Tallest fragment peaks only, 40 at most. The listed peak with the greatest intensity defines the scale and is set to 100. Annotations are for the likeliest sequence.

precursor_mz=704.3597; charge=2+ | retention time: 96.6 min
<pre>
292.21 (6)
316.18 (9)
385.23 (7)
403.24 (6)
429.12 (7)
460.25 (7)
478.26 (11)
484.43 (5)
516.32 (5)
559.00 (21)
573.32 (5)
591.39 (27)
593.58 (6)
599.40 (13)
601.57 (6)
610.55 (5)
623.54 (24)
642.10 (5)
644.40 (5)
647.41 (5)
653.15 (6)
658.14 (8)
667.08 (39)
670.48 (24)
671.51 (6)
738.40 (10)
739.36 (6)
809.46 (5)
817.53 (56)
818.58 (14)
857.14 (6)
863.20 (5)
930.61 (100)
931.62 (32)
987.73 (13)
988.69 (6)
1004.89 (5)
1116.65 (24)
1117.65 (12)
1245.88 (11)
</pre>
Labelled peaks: 292.21 y3, 403.24 y4-H2O, 460.25 y5-H2O, 478.26 y5, 484.43 b4, 559.00 b10++, 573.32 y6-H2O, 591.39 y6, 599.40 b5, 623.54 b11++, 667.08 b12++, 670.48 b6, 671.51 b6 M+1, 738.40 y7, 739.36 y7 M+1, 809.46 y8, 817.53 b7, 818.58 b7 M+1, 930.61 b8, 931.62 b8 M+1, 987.73 b9, 988.69 b9 M+1, 1116.65 b10, 1117.65 b10 M+1, 1245.88 b11
Sequence: LRITDAFLGEESG, probability 99%
Modifications: none; Molecular formula: C61H98N16O22; Share of listed intensity explained: 85%; Backbone bonds with an ion: 9 of 12; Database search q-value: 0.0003

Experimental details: Sample from Haloferax volcanii. The sample: material: cytoplasmic extract, nickel affinity eluate; extract: His6-tag co-affinity isolation, tryptic digest. Proteolysis: trypsin. Mass spectrometer: LTQ Orbitrap Velos. Fragmentation method: CID. Fragment masses are of low resolution, good to about 0.5 m/z.